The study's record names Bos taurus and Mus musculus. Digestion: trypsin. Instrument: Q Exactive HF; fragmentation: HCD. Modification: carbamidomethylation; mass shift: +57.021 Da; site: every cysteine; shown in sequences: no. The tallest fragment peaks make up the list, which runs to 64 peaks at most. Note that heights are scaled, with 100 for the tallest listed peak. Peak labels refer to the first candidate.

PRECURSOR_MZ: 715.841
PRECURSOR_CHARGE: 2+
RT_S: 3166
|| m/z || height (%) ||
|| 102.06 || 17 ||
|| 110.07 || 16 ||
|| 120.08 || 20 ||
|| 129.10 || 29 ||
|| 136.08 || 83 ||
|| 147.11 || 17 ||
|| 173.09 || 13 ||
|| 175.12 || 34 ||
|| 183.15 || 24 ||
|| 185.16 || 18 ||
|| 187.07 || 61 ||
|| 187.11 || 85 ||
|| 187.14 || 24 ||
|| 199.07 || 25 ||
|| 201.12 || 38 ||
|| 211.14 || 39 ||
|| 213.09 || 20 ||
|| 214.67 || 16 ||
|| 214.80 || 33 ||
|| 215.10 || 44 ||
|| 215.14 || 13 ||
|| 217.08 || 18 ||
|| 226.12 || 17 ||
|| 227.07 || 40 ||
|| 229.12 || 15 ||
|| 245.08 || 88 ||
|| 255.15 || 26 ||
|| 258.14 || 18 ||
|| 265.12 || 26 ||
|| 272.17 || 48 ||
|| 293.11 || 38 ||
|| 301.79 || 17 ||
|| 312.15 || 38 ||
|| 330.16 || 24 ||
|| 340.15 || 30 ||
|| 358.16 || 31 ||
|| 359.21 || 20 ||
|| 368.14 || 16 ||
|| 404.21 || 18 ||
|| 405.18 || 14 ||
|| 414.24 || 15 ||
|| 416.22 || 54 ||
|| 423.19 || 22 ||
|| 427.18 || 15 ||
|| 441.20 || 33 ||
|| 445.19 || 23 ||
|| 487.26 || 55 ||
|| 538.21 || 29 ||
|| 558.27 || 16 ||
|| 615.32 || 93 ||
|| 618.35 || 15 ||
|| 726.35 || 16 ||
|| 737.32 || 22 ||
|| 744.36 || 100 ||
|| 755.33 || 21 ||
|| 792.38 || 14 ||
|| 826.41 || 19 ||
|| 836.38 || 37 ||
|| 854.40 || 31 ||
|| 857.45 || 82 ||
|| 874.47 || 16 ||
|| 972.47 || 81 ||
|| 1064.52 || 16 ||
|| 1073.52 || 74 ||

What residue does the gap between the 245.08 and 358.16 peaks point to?
Spacing 113.08 -> leucine or isoleucine (L/I), residue mass 113.08.

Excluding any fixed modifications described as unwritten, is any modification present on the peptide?
No reportable modification.

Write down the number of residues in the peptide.
Number of residues: 13.

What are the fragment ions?
175.12 y1 | 272.17 y2 | 359.21 y3 | 416.22 y4 | 487.26 y5 | 615.32 y6 | 744.36 y7 | 857.45 y8 | 972.47 y9 | 1073.52 y10 | 245.08 b2 | 358.16 b3 | 255.15 y2-NH3 | 726.35 y7-H2O | 227.07 b2-H2O | 340.15 b3-H2O | 441.20 b4-H2O | 102.06 a1 | 217.08 a2 | 330.16 a3 | 187.14 internal LT-CO | 201.12 internal DL-CO | 215.14 internal LT | 229.12 internal DL | 445.19 internal DLTD

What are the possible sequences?
* EDLTDLEQAGSPR, probability 0.99

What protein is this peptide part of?
Golgi-specific brefeldin A-resistance guanine nucleotide exchange factor 1 (Gbf1, Q6DFZ1, Mus musculus), residues 304 to 316.

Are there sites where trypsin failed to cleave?
None.

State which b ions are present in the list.
b2 and b3.

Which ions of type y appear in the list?
y1, y2, y3, y4, y5, y6, y7, y8, y9 and y10.